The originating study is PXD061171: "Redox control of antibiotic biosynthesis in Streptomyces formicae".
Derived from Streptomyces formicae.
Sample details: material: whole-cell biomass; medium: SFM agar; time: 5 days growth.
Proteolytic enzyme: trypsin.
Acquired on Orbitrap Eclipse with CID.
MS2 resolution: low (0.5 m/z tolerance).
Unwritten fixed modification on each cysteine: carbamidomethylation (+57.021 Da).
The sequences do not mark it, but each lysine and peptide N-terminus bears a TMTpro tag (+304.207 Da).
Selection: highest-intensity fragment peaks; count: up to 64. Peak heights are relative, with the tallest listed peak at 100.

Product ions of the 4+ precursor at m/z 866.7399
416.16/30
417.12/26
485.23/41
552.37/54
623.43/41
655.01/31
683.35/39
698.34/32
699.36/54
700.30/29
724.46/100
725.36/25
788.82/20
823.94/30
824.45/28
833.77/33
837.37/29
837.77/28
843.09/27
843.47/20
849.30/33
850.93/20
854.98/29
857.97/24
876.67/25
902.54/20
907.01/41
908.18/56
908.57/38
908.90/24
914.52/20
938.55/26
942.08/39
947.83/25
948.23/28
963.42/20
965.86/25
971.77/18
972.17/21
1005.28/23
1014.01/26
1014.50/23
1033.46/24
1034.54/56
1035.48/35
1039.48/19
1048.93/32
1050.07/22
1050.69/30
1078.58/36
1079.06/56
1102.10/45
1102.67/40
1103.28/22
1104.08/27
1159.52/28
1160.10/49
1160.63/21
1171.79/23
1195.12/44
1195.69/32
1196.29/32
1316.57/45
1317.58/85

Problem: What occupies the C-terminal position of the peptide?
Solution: Lysine, i.e. K.

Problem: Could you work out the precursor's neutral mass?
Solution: The expression (m/z − 1.00728) × 4 evaluates to 3462.930 Da.

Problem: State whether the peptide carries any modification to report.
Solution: No, none.

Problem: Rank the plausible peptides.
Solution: ELVGLLNQHGPLAVGLTGEDAHTITATK (secure)

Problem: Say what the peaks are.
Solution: {"552.37": "y2", "623.43": "y3", "655.01": "b9^2", "683.35": "b10^2", "724.46": "y4", "725.36": "y4 M+1", "788.82": "b12^2", "823.94": "b13^2", "837.37": "y5", "843.09": "b22^3", "876.67": "b23^3", "914.52": "b24^3", "938.55": "y6", "971.77": "b26^3", "1079.06": "y19^2", "1102.10": "b19^2", "1160.10": "b20^2", "1171.79": "b8", "1195.12": "b21^2"}

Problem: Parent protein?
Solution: Acetylglutamate kinase (argB, A0A291Q448), residues 114 to 141.

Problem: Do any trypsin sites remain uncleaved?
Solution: No missed cleavages.

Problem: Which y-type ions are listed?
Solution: y2, y3, y4, y5, y6 and y19.